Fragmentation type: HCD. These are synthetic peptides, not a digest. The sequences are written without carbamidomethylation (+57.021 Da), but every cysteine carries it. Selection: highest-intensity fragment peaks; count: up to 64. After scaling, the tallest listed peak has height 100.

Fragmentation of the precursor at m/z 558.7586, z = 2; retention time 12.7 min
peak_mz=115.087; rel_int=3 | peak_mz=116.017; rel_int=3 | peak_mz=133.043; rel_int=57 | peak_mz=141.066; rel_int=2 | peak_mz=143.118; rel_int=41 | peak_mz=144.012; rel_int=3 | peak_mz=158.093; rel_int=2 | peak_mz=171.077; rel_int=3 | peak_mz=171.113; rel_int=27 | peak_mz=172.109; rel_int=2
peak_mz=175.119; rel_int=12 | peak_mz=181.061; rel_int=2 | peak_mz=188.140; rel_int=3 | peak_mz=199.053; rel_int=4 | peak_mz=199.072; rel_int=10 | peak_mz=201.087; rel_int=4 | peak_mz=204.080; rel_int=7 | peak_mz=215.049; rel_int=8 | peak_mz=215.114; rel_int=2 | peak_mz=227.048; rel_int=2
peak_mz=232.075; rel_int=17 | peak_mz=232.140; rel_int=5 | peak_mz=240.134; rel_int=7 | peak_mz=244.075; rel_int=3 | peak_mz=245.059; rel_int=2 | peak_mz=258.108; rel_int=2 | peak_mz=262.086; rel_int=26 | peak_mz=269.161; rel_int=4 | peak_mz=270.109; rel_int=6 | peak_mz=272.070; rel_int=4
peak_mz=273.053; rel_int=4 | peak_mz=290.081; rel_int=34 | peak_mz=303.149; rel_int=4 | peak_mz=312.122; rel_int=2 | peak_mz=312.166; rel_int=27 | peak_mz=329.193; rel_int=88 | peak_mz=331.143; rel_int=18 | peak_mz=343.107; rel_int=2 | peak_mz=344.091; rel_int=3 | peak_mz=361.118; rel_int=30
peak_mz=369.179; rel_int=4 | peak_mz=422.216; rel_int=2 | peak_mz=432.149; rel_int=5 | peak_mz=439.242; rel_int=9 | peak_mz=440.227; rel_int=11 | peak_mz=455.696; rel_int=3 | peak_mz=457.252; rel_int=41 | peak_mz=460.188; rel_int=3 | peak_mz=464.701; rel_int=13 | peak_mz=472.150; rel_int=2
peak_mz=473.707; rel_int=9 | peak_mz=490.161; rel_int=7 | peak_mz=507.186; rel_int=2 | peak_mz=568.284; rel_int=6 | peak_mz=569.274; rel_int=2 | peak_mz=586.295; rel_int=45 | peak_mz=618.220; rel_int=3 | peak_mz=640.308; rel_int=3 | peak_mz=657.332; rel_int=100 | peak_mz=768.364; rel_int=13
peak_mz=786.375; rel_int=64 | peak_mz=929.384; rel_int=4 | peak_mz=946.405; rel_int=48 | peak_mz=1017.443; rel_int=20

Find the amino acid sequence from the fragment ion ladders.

A precursor at m/z 558.7586 with charge 2+ means a neutral mass of 1115.503 Da.

From the C-terminus, the y series, with water plus one proton (19.018) as its origin:
y1 175.119: +156.101 = R
y2 232.140: +57.021 = G
y3 329.193: +97.053 = P
y4 457.252: +128.059 = Q
y5 586.295: +129.043 = E
y6 657.332: +71.037 = A
y7 786.375: +129.043 = E
y8 946.405: +160.030 = C(+57.02)
y9 1017.443: +71.038 = A
Delta (MH+ - last y): 99.07 = V

From a start of one proton (1.007), the b ions read from the N-terminal end:
b2 171.113: +170.106 = perhaps A + V, or G + L/I (order unknown)
b3 331.143: +160.030 = C(+57.02)
b4 460.188: +129.045 = E

The peptide assignment is VACEAEQPGR, for which the calculated mass is 1115.503 Da.

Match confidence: 99%
Fragment assignments: 175.12 -> y1, 232.14 -> y2, 329.19 -> y3, 457.25 -> y4, 586.30 -> y5, 657.33 -> y6, 786.38 -> y7, 946.41 -> y8, 473.71 -> y8(2+), 1017.44 -> y9, 171.11 -> b2, 331.14 -> b3, 460.19 -> b4, 158.09 -> y1-NH3, 215.11 -> y2-NH3, 312.17 -> y3-NH3, 439.24 -> y4-H2O, 440.23 -> y4-NH3, 568.28 -> y5-H2O, 640.31 -> y6-NH3, 768.36 -> y7-H2O, 929.38 -> y8-NH3, 464.70 -> y8-H2O(2+), 143.12 -> a2, 303.15 -> a3, 201.09 -> internal EA, 204.08 -> internal AC-CO, 232.08 -> internal AC, 258.11 -> internal EQ, 262.09 -> internal CE-CO, 272.07 -> internal CE-H2O, 290.08 -> internal CE, 343.11 -> internal ACE-H2O, 361.12 -> internal ACE, 490.16 -> internal CEAE, 133.04 -> imm C(cam)